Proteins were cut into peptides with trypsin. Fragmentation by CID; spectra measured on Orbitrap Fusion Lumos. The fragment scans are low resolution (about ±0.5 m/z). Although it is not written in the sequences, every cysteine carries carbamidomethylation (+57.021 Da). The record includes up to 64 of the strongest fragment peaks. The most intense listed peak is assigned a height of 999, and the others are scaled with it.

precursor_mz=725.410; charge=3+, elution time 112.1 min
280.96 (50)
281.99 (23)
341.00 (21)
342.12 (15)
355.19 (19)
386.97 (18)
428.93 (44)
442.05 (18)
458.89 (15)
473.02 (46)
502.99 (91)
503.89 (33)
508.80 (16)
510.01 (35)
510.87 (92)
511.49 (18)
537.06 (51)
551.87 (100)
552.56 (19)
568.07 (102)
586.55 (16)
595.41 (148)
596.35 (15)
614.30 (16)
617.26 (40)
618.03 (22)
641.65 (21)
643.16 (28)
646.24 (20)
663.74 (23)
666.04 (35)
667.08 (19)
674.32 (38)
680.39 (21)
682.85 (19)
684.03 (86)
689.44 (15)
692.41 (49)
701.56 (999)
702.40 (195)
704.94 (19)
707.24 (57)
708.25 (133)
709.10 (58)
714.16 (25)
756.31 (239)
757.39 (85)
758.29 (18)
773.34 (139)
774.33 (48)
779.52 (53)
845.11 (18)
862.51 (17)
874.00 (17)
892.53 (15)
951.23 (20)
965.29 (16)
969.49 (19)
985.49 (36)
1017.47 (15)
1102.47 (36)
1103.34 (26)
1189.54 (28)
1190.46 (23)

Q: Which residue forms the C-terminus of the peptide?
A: The residue is arginine (R).

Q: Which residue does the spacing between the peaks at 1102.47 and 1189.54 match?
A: Gap 87.07: serine (S), residue mass 87.03.

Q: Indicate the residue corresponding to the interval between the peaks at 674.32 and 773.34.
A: A gap of 99.02 fits valine (V), residue mass 99.07.

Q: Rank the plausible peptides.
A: ILNYIGVLVSPEDFNLLVR (99%)

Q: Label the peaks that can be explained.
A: {"b3": 341.00, "y8^2": 502.99, "y9^2": 551.87, "y10^2": 595.41, "b5": 617.26, "b6": 674.32, "y12-18^2": 692.41, "y12^2": 701.56, "b13^2": 707.24, "b7-17": 756.31, "b7-17 13C": 757.39, "b7": 773.34, "b7 13C": 774.33, "y14^2": 779.52, "b9": 985.49, "y9": 1102.47, "y9 13C": 1103.34, "y10": 1189.54, "y10 13C": 1190.46}

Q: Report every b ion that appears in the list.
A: b3, b5, b6, b7, b9 and b13.